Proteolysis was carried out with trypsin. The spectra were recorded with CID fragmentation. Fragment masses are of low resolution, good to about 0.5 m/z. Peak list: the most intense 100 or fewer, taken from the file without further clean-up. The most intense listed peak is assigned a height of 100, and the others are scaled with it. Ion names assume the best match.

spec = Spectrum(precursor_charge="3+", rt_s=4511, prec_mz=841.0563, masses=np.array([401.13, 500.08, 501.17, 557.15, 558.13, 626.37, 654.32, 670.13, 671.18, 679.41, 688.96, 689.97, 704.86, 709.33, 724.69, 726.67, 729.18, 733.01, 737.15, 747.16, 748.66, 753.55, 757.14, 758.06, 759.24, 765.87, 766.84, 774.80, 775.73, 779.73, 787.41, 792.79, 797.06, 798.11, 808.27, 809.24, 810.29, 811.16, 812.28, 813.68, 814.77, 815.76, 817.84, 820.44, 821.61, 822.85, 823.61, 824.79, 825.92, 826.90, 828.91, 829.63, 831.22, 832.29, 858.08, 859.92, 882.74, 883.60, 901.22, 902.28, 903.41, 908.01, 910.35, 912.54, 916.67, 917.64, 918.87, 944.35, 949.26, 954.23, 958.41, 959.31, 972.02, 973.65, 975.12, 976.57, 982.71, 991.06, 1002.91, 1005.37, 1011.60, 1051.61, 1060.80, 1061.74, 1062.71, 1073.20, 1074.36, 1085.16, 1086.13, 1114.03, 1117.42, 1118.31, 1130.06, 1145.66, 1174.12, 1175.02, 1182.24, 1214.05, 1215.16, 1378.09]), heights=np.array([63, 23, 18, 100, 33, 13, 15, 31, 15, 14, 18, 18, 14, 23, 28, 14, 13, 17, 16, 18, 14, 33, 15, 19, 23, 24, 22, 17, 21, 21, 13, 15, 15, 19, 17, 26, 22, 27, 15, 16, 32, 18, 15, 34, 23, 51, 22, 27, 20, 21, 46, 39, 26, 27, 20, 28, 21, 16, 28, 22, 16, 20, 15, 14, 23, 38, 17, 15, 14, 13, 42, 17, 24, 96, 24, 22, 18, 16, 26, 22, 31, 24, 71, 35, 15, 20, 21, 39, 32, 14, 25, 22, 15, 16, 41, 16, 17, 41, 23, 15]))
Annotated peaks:
| m/z | ion |
|---|---|
| 401.13 | y_3 |
| 500.08 | y_4 |
| 557.15 | y_5 |
| 558.13 | y_5 isotope |
| 654.32 | y_13(2+) |
| 670.13 | y_6 |
| 671.18 | y_6 isotope |
| 724.69 | b_11(2+) |
| 757.14 | y_7 |
| 882.74 | b_15(2+) |
| 901.22 | y_9 |
| 958.41 | y_10 |
| 959.31 | y_10 isotope |
| 972.02 | b_7 |
| 973.65 | b_17-H2O(2+) |
| 982.71 | b_17(2+) |
| 1011.60 | b_18(2+) |
| 1060.80 | b_19(2+) |
| 1085.16 | b_8 |
| 1086.13 | b_8 isotope |
| 1117.42 | b_20(2+) |
| 1174.12 | b_21(2+) |
| 1214.05 | b_9 |
| 1215.16 | b_9 isotope |
Top candidate: FEQC[Carbamidomethyl]DYEIEYADGGSSLGVLLR (confidence 99%)
Modifications: carbamidomethylation on C4 | Formula: C110H165N27O39S | Calculated mass: 2520.1479 Da | Matched intensity: 35% | Bond coverage: 13 of 21 | Residues whose order the peaks leave open: F1-E7, Y10-A11, G14-S15